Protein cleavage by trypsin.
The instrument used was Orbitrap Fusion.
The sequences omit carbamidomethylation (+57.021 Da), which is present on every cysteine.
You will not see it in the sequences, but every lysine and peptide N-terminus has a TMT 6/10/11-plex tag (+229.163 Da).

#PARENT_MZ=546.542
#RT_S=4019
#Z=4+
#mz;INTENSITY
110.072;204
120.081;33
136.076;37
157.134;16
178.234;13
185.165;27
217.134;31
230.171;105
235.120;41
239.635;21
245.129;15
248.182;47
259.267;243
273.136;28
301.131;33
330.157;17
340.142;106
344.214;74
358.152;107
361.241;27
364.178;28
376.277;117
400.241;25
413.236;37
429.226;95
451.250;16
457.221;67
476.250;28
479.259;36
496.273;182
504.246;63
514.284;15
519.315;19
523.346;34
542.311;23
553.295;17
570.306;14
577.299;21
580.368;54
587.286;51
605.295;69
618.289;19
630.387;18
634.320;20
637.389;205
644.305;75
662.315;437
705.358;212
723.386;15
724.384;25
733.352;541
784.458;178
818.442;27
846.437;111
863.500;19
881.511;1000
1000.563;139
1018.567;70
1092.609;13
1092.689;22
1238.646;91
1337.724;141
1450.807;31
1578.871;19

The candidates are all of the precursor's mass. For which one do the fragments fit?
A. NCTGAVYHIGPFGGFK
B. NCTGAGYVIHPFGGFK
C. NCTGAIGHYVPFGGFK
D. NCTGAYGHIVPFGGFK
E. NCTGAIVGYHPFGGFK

NCTGAIVGYHPFGGFK, listed as E.

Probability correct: 99%
Assignments: [(881.511, "y6"), (733.352, "b5"), (662.315, "b4"), (705.358, "a5"), (637.389, "y4"), (110.072, "immonium H"), (784.458, "y5"), (1337.724, "y10"), (376.277, "y1"), (846.437, "b6"), (358.152, "internal-GYH"), (230.171, "cleaved tag"), (1238.646, "y9"), (644.305, "b4-H2O"), (344.214, "b1"), (1018.567, "y7"), (605.295, "b3"), (457.221, "internal-VGYH"), (504.246, "b2"), (580.368, "y3"), (587.286, "b3-H2O"), (235.120, "internal-HP"), (136.076, "immonium Y"), (523.346, "y2"), (301.131, "internal-YH"), (120.081, "immonium F"), (1450.807, "y11"), (217.134, "internal-PF-CO"), (273.136, "internal-YH-CO"), (476.250, "a2"), (818.442, "a6"), (577.299, "a3"), (634.320, "a4"), (1578.871, "y13"), (245.129, "internal-PF")]